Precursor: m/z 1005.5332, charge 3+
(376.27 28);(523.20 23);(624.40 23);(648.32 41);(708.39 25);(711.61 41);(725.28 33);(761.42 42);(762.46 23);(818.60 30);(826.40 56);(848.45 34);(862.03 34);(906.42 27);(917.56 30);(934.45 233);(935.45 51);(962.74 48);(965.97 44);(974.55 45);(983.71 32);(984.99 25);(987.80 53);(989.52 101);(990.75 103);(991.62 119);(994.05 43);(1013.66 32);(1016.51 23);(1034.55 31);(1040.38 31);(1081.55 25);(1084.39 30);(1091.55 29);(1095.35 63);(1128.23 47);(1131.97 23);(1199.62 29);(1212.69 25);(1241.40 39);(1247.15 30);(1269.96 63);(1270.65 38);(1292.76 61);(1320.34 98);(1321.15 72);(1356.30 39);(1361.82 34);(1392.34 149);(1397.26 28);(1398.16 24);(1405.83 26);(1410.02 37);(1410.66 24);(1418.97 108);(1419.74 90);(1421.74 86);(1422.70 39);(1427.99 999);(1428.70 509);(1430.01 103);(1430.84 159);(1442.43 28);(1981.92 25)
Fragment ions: 523.20 y5; 624.40 y6 +T; 725.28 y7 +T; 826.40 y8 +T; 989.52 y9 +Y; 1421.74 y10 +K(tmtpro); 711.61 y10++; 818.60 y12++ +TI; 862.03 y13++ +S; 934.45 y15++ +GS; 962.74 y16++ +G; 990.75 y17++ +G; 1084.39 y19++ +SV; 1212.69 y22++ +GLS; 1241.40 y23++ +G; 1269.96 y24++ +G; 1320.34 y25++ +T; 376.27 b1 +(tmtpro)-A; 648.32 b5; 761.42 b6 +L; 848.45 b7 +S; 1034.55 b9 +SV; 1091.55 b10 +G; 1292.76 b13 +GGS; 1013.66 b17++; 1095.35 b18++ +Y; 708.39 y7-NH3; 917.56 b8-H2O; 1016.51 b9-H2O; 762.46 b6 13C; 1422.70 y10 13C
Peptide candidates: {"(tmtpro)-ATGGGLSSVGGGSSTIK(tmtpro)YTTTSSSSR": "99%"}
Elemental formula: C113[13C]14H214N32[15N]4O47; Theoretical neutral mass: 3013.5813 Da; Precursor error: -1.2 ppm; Backbone bonds with an ion: 18 of 25; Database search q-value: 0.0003; Protein's organism: Homo sapiens; Measured neutral mass: 3013.578 Da; Order not shown by the fragments: S8-V9, G12-S13, T15-I16, S22-R26

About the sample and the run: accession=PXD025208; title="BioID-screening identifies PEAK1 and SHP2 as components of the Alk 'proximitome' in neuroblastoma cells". Material from Homo sapiens was analysed. The protein sample was treated with trypsin for digestion. Acquisition details: instrument Orbitrap Fusion Lumos, fragmentation CID. The fragment scans are low resolution (about ±0.5 m/z).